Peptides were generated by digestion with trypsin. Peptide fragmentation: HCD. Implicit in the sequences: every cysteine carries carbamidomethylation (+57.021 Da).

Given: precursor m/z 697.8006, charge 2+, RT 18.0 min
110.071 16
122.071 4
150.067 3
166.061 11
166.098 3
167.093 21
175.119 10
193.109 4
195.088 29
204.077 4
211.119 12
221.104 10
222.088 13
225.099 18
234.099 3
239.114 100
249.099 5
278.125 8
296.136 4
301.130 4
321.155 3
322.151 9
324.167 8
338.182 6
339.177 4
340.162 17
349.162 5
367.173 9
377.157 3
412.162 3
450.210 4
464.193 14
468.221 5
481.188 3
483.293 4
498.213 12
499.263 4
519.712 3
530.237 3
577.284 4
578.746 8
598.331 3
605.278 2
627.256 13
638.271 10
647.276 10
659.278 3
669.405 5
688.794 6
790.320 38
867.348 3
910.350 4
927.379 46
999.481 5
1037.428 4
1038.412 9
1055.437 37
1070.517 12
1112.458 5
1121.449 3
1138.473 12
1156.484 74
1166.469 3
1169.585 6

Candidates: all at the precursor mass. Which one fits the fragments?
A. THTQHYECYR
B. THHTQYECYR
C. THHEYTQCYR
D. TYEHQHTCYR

A, which is THTQHYECYR. The b and y ions that match come to 15 for A, 10 for B, 7 for C and 5 for D.

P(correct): 99%
Peaks accounted for: 175.119: y1, 338.182: y2, 498.213: y3, 627.256: y4, 790.320: y5, 927.379: y6, 464.193: y6++, 1055.437: y7, 1156.484: y8, 578.746: y8++, 647.276: y9++, 239.114: b2, 340.162: b3, 468.221: b4, 605.278: b5, 321.155: y2-NH3, 481.188: y3-NH3, 910.350: y6-NH3, 1037.428: y7-H2O, 1038.412: y7-NH3, 519.712: y7-NH3++, 1138.473: y8-H2O, 638.271: y9-H2O++, 221.104: b2-H2O, 322.151: b3-H2O, 450.210: b4-H2O, 211.119: a2, 577.284: a5, 688.794: p-H2O++, 301.130: internal HY, 349.162: internal HTQ-H2O, 367.173: internal HTQ, 530.237: internal TQHY, 110.071: immonium H